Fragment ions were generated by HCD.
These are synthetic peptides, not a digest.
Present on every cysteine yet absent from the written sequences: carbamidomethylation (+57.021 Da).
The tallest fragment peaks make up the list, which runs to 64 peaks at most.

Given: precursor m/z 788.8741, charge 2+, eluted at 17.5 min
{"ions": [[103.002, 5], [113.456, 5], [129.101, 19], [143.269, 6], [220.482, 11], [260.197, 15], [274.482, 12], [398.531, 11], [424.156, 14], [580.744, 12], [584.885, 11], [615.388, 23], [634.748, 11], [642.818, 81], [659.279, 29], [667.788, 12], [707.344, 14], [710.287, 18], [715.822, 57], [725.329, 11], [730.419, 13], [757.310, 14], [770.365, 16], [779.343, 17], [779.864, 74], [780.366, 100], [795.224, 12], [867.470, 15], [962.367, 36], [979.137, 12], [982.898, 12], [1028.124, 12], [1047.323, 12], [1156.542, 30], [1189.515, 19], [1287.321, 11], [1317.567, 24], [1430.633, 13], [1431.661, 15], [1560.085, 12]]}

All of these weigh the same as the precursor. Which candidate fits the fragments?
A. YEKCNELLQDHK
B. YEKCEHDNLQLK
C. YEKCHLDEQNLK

B, i.e. YEKCEHDNLQLK.

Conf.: 99%
Fragment matches: 780.366: precursor-NH3(2+) | 642.818: y10(2+) | 779.864: precursor-H2O(2+) | 715.822: b11(2+) | 962.367: b7 | 1156.542: y9 | 659.279: b10(2+) | 1317.567: b10 | 615.388: y5 | 129.101: y1-H2O | 1189.515: b9 | 710.287: b5 | 260.197: y2 | 867.470: y7 | 707.344: y11(2+) | 1430.633: b11 | 730.419: y6